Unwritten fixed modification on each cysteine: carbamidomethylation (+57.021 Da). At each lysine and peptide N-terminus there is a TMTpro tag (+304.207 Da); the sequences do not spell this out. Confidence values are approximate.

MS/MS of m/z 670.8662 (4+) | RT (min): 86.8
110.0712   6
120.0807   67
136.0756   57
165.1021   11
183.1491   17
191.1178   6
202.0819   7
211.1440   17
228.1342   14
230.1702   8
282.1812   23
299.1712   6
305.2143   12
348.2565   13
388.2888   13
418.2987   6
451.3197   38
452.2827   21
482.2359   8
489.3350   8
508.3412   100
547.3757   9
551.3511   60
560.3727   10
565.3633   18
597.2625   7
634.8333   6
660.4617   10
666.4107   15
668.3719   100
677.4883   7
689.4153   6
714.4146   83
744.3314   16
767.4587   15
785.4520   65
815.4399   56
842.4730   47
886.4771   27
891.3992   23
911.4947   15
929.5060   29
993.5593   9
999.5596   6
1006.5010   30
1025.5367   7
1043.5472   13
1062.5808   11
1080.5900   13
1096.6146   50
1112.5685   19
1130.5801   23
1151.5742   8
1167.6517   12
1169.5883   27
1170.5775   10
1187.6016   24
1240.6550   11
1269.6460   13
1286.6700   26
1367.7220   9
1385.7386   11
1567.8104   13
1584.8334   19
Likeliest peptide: FVYAGSNSGVVQAPLAFCGK
Confidence: 99%
Lower-ranked matches: none found
Share of listed intensity explained: 79%; Bond coverage: 19 of 19; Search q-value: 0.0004; Order not fixed by the main ion series: none
Ion assignments: y1 451.3197, y2 508.3412, y3 668.3719, y4 815.4399, y5 886.4771, y6 999.5596, y7 1096.6146, y8 1167.6517, b1 452.2827, b2 551.3511, b3 714.4146, b4 785.4520, b5 842.4730, b6 929.5060, b7 1043.5472, b8 1130.5801, b9 1187.6016, b10 1286.6700, b11 1385.7386, b13 1584.8334, b6-H2O 911.4947, b7-H2O 1025.5367, b8-H2O 1112.5685, b9-H2O 1169.5883, b9-NH3 1170.5775, b10-NH3 1269.6460, b11-H2O 1367.7220, b13-NH3 1567.8104, int PL-CO 183.1491, int SN 202.0819, int PL 211.1440, int VQ 228.1342, int APL 282.1812, int VQA 299.1712, F immonium 120.0807, Y immonium 136.0756, cleaved tag 305.2143

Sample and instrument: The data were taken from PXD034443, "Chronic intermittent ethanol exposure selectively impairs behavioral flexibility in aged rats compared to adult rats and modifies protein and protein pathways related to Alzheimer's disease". Species: Rattus norvegicus. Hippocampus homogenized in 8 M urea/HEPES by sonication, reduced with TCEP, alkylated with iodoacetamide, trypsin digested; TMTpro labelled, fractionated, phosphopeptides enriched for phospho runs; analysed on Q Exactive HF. Sample details: material: hippocampus; time: young adult (8 weeks old at start); tmt mix: ethanol gavage and water gavage rats; fraction: 19. The protease used was trypsin. Note that the instrument was Q Exactive HF.